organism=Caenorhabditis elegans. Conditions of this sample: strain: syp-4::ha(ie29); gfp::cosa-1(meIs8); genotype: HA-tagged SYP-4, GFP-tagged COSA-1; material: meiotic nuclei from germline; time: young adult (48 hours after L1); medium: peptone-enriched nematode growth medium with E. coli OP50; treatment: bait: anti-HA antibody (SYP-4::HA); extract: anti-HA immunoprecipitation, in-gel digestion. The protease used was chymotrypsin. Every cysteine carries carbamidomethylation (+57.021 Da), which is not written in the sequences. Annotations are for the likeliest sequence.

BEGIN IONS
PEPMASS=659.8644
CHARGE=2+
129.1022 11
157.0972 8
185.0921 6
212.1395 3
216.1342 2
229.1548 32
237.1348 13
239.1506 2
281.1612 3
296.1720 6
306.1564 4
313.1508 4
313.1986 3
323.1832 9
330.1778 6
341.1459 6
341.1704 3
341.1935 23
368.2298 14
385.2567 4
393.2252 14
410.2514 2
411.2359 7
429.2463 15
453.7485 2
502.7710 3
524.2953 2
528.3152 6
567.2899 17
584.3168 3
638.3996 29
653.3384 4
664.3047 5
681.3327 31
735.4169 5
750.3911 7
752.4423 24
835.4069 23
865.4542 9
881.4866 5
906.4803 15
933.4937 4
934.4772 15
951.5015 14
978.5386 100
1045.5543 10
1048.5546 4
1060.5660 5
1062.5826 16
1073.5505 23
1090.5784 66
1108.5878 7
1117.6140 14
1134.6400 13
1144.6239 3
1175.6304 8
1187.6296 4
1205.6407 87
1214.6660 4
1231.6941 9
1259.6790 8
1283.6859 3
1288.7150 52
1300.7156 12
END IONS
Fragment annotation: [(229.1548, "y2 +PL"), (385.2567, "y3 +R"), (638.3996, "y6 +PGV"), (752.4423, "y7 +N"), (881.4866, "y8 +E"), (978.5386, "y9 +P"), (1134.6400, "y10 +R"), (1231.6941, "y11 +P"), (185.0921, "b2 +SP"), (341.1935, "b3 +R"), (567.2899, "b5 +PE"), (681.3327, "b6 +N"), (341.1704, "b6(2+)"), (835.4069, "b8 +PG"), (934.4772, "b9 +V"), (1090.5784, "b10 +R"), (1187.6296, "b11 +P"), (368.2298, "y3-NH3"), (735.4169, "y7-NH3"), (1117.6140, "y10-NH3"), (1214.6660, "y11-NH3"), (323.1832, "b3-H2O"), (664.3047, "b6-NH3"), (1073.5505, "b10-NH3"), (157.0972, "a2"), (313.1986, "a3"), (653.3384, "a6"), (906.4803, "a9"), (1062.5826, "a10"), (341.1459, "int. PEN"), (410.2514, "int. PGVR")]
Best candidate: SPRPENPGVRPL
Chance of being right: 0.99
Modified residues: none | Formula: C57H95N19O17 | Calculated monoisotopic mass: 1317.7153 Da | Intensity explained: 61% | Bonds covered: 10 of 11 | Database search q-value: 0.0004 | Species: Caenorhabditis elegans | Precursor neutral mass: 1317.714 Da | Cleavage: one end was not made by the enzyme | Stretches of unproven order: P7-G8